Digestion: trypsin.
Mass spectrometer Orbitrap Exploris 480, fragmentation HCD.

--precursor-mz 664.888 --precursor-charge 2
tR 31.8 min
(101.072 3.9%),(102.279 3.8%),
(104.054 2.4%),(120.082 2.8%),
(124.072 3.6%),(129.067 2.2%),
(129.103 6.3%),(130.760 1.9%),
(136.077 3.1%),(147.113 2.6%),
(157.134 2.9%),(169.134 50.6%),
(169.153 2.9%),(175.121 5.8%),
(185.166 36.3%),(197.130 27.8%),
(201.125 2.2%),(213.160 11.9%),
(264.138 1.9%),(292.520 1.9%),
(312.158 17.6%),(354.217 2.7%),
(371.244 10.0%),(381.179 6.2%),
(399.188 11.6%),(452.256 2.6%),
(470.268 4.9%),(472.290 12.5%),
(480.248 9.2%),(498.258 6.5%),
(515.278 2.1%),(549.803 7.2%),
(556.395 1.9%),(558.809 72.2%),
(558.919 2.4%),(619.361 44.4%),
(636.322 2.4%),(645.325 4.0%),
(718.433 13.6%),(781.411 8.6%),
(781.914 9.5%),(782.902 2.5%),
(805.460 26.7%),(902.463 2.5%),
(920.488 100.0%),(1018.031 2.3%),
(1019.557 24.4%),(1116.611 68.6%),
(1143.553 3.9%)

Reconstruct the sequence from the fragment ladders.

Since the precursor at m/z 664.888 has charge 2+, its neutral mass is 1327.761 Da.

For the y series, read from the C-terminus and start from water plus a proton (19.018):
y1 175.121: +156.103 = R
y3 371.244: +196.123 = a gap that could be P + V
y4 472.290: +101.046 = T
y5 619.361: +147.071 = F
y6 718.433: +99.072 = V
y7 805.460: +87.027 = S
y8 920.488: +115.028 = D
y9 1019.557: +99.069 = V
y10 1116.611: +97.054 = P
Beyond the last y ion, up to the whole peptide (MH+): 212.16 = a gap that could be L/I + V

These singly charged ions give only part of the sequence: [gap 212.16]PVDSVFT[gap 196.123]R.

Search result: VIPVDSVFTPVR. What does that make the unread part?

- VI: calculated 212.152, observed 212.16
- PV: calculated 196.121, observed 196.123
Calculated mass 1327.750 Da; observed 1327.761 Da.

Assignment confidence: high, 99%
Fragment annotation:
immonium F: 120.082
PV-CO internal: 169.134
y(1): 175.121
a(2): 185.166
PV internal: 197.130
b(2): 213.160
PVD internal: 312.158
y(3)-NH3: 354.217
y(3): 371.244
PVDS internal: 399.188
y(4): 472.290
PVDSV internal: 498.258
y(10)-H2O++: 549.803
y(10)++: 558.809
y(5): 619.361
PVDSVF internal: 645.325
y(6): 718.433
y(7): 805.460
y(8): 920.488
y(9): 1019.557
y(10): 1116.611